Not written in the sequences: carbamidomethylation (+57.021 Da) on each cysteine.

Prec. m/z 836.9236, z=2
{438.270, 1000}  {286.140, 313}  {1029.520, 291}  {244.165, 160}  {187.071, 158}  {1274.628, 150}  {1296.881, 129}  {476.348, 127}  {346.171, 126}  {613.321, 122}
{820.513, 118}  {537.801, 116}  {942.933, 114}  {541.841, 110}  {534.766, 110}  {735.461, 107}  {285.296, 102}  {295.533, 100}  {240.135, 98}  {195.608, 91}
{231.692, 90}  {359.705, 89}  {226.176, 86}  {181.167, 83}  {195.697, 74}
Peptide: EGVLTGSPEQKEEAAK (0.90)
Elemental formula: C70H117N19O28
Precursor mass error: +0.7 ppm
Intensity explained: 22%
Organism: Homo sapiens
Precursor neutral mass: 1671.833 Da
Residues the ladder does not order: E1-G2, T5-S7, P8-K16
Annotation: y9 = 1029.52; y12 +TGS = 1274.63; b2 +EG = 187.07; b3 +V = 286.14

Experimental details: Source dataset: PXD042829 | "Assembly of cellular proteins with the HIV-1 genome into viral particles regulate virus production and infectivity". Taxonomy: Homo sapiens. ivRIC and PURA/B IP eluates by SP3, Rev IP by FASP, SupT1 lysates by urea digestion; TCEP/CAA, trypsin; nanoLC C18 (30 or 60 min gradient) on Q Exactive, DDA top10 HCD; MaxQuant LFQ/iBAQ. Experimental condition: strain: SupT1; material: Flag immunoprecipitate from cell lysate. Enzymatic digestion was performed using trypsin. Acquisition instrument: Q Exactive. Where isotope peaks gave a fragment's charge, it was converted to its singly charged m/z.